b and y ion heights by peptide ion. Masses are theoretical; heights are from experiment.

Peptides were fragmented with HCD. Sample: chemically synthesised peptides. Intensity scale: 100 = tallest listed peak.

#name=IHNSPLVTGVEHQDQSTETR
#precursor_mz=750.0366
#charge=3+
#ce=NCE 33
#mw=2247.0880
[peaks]
{175.12, 12.41%} y1, {251.15, 100.00%} b2,
{276.17, 22.89%} y2, {365.19, 21.07%} b3,
{452.23, 6.23%} b4, {551.25, 22.92%} y9(2+),
{721.35, 25.27%} y6, {744.34, 39.89%} y13(2+),
{793.87, 10.03%} y14(2+), {836.37, 27.76%} y7,
{898.94, 55.66%} y16(2+), {942.46, 34.96%} y17(2+),
{964.43, 37.52%} y8, {999.48, 49.80%} y18(2+),
{1101.49, 20.14%} y9, {1230.53, 19.42%} y10,
{1386.62, 11.89%} y12, {1487.67, 22.46%} y13
END

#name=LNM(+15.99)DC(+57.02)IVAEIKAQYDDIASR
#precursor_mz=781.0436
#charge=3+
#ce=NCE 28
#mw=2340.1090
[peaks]
{175.12, 18.13%} y1, {228.13, 43.04%} b2,
{375.17, 9.27%} b3, {446.27, 12.46%} y4,
{583.79, 28.22%} y10(2+), {640.34, 31.47%} y11(2+),
{676.33, 16.19%} y6, {704.86, 17.75%} y12(2+),
{740.38, 72.17%} y13(2+), {789.91, 100.00%} y14(2+),
{839.39, 24.44%} y7, {846.45, 26.07%} y15(2+),
{926.47, 46.80%} y16(2+), {967.45, 16.17%} y8,
{983.98, 47.66%} y17(2+), {1038.49, 37.40%} y9,
{1057.50, 63.13%} y18(2+), {1062.46, 15.52%} b9,
{1166.58, 17.98%} y10
END

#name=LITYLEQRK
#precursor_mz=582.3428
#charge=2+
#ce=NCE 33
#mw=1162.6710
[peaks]
{147.11, 39.77%} y1, {227.18, 49.71%} b2,
{303.21, 5.99%} y2, {328.22, 16.60%} b3,
{337.20, 5.88%} y5(2+), {418.73, 13.15%} y6(2+),
{431.27, 15.70%} y3, {469.26, 79.39%} y7(2+),
{525.80, 11.77%} y8(2+), {560.32, 31.76%} y4,
{673.40, 38.09%} y5, {836.46, 31.54%} y6,
{937.51, 100.00%} y7
END

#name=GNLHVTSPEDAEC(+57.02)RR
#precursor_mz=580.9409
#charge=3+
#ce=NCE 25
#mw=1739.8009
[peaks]
{172.07, 11.43%} b2, {175.12, 1.40%} y1,
{246.13, 6.51%} y3(2+), {285.16, 1.44%} b3,
{346.17, 30.37%} y5(2+), {403.68, 10.32%} y6(2+),
{422.21, 17.85%} b4, {521.28, 17.02%} b5,
{560.25, 13.95%} y9(2+), {610.77, 86.57%} y10(2+),
{622.33, 1.66%} b6, {660.30, 100.00%} y11(2+),
{709.36, 1.17%} b7, {728.83, 63.48%} y12(2+),
{785.38, 8.97%} y13(2+), {935.46, 2.20%} b9,
{1050.49, 7.01%} b10, {1250.56, 1.19%} b12
END

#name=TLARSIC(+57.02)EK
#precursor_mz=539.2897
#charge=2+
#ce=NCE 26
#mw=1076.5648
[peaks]
{147.11, 65.48%} y1, {215.14, 27.56%} b2,
{276.16, 16.43%} y2, {642.39, 21.96%} b6,
{802.42, 35.72%} b7, {863.44, 35.89%} y7,
{931.47, 100.00%} b8
END

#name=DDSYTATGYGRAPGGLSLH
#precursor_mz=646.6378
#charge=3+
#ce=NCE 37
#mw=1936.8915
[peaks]
{156.08, 100.00%} y1, {231.06, 23.45%} b2,
{269.16, 9.16%} y2, {318.09, 11.46%} b3,
{356.19, 5.67%} y3, {469.28, 1.10%} y4,
{482.77, 3.03%} y10(2+), {526.30, 1.31%} y5,
{564.30, 2.87%} y11(2+), {583.32, 1.39%} y6,
{592.81, 7.64%} y12(2+), {643.34, 10.21%} y13(2+),
{678.85, 5.51%} y14(2+), {680.37, 4.34%} y7,
{729.38, 7.73%} y15(2+), {810.91, 1.49%} y16(2+),
{1184.62, 3.09%} y12, {1285.66, 1.66%} y13
END

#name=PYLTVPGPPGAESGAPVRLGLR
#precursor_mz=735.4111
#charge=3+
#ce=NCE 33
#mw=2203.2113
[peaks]
{175.12, 5.04%} y1, {261.12, 16.63%} b2,
{357.24, 3.72%} y6(2+), {374.21, 9.14%} b3,
{475.26, 6.17%} b4, {574.32, 2.07%} b5,
{690.39, 1.44%} y14(2+), {738.92, 6.76%} y15(2+),
{767.43, 7.07%} y16(2+), {815.95, 100.00%} y17(2+),
{865.49, 8.52%} y18(2+), {916.01, 9.81%} y19(2+),
{972.55, 6.61%} y20(2+), {1054.09, 2.03%} y21(2+)
END

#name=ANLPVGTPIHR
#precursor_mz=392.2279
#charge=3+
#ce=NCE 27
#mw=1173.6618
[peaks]
{156.59, 0.63%} y2(2+), {175.12, 11.28%} y1,
{186.09, 100.00%} b2, {261.66, 22.69%} y4(2+),
{299.17, 9.54%} b3, {312.18, 15.59%} y2,
{340.70, 4.61%} y6(2+), {390.23, 10.25%} y7(2+),
{396.22, 1.16%} b4, {425.26, 7.09%} y3,
{438.76, 58.20%} y8(2+), {495.29, 5.82%} b5,
{495.30, 5.82%} y9(2+), {522.31, 63.18%} y4,
{552.31, 1.21%} b6, {552.32, 1.21%} y10(2+),
{623.36, 7.71%} y5, {653.36, 0.51%} b7,
{680.38, 96.34%} y6, {779.45, 29.13%} y7,
{876.51, 7.35%} y8
END

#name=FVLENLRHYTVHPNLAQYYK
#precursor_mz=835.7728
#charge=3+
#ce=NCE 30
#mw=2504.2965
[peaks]
{147.11, 32.59%} y1, {247.14, 25.98%} b2,
{310.18, 30.88%} y2, {473.24, 12.51%} y3,
{498.76, 21.86%} y8(2+), {567.29, 16.35%} y9(2+),
{637.34, 24.02%} b10(2+), {672.34, 10.20%} y5,
{755.40, 39.60%} b12(2+), {899.46, 12.40%} y7,
{917.49, 10.37%} b15(2+), {953.01, 17.97%} b16(2+),
{996.51, 100.00%} y8, {1009.56, 9.38%} b8,
{1017.04, 52.88%} b17(2+), {1098.57, 28.22%} b18(2+),
{1130.09, 18.27%} y18(2+), {1133.57, 13.23%} y9,
{1180.10, 13.72%} b19(2+), {1372.74, 38.06%} b11,
{1509.80, 18.97%} b12
END

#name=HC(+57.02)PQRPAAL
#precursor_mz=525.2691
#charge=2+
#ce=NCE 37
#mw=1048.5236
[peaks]
{132.10, 1.69%} y1, {203.14, 1.14%} y2,
{262.11, 0.39%} b4(2+), {298.10, 36.96%} b2,
{340.16, 0.47%} b5(2+), {371.23, 3.45%} y4,
{376.72, 2.15%} y7(2+), {424.20, 1.09%} b7(2+),
{456.74, 1.45%} y8(2+), {459.72, 0.65%} b8(2+),
{527.33, 3.41%} y5, {655.39, 3.24%} y6,
{679.31, 0.58%} b5, {752.44, 100.00%} y7,
{912.47, 31.18%} y8
END

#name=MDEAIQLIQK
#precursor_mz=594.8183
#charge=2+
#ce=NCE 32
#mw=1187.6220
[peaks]
{147.11, 74.85%} y1, {247.07, 100.00%} b2,
{275.17, 49.34%} y2, {376.12, 46.85%} b3,
{388.26, 32.86%} y3, {447.15, 37.79%} b4,
{501.34, 34.86%} y4, {629.40, 60.06%} y5,
{742.48, 59.86%} y6, {801.38, 14.11%} b7,
{813.52, 39.38%} y7, {942.56, 49.24%} y8,
{1057.59, 43.92%} y9
END

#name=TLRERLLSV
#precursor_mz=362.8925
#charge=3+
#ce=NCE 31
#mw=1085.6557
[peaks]
{118.09, 31.93%} y1, {205.12, 11.94%} y2,
{215.14, 8.11%} b2, {328.70, 100.00%} b5(2+),
{371.24, 34.57%} b3, {385.24, 35.42%} b6(2+),
{436.77, 1.98%} y7(2+), {441.78, 36.40%} b7(2+),
{485.30, 32.69%} b8(2+), {493.31, 4.94%} y8(2+),
{500.28, 4.96%} b4, {656.38, 2.02%} b5,
{769.47, 2.21%} b6, {882.55, 2.34%} b7
END

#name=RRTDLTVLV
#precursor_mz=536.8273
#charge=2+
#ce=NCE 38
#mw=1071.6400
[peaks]
{118.09, 13.85%} y1, {231.17, 26.73%} y2,
{265.15, 100.00%} b4(2+), {313.21, 3.04%} b2,
{321.69, 8.32%} b5(2+), {372.21, 64.70%} b6(2+),
{421.75, 46.61%} b7(2+), {478.29, 22.36%} b8(2+),
{529.28, 7.29%} b4, {743.42, 6.11%} b6,
{842.48, 12.08%} b7, {955.57, 2.66%} b8
END